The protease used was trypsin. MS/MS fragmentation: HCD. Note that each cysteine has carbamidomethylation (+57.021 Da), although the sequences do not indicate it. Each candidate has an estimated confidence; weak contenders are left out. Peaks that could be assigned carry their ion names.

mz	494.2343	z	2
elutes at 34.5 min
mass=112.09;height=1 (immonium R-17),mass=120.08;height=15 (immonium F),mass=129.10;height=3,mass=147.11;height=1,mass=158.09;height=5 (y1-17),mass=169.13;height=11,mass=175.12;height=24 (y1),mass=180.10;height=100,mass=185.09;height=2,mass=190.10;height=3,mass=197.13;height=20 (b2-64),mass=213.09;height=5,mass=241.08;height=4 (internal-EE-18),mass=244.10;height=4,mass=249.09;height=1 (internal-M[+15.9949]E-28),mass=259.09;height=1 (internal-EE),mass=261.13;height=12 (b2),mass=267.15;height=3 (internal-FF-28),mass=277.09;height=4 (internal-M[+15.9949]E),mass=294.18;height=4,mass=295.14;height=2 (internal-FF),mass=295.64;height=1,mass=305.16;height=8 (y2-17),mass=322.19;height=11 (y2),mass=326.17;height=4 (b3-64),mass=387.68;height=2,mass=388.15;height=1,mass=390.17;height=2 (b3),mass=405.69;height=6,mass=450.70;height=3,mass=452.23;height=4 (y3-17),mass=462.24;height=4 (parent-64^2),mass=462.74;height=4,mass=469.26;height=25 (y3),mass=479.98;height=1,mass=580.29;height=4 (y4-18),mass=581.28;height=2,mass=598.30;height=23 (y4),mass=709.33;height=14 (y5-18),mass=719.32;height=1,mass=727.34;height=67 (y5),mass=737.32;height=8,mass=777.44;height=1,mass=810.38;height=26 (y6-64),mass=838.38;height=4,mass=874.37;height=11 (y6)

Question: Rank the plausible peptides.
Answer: {"IM[+15.9949]EEFFR": "98%"}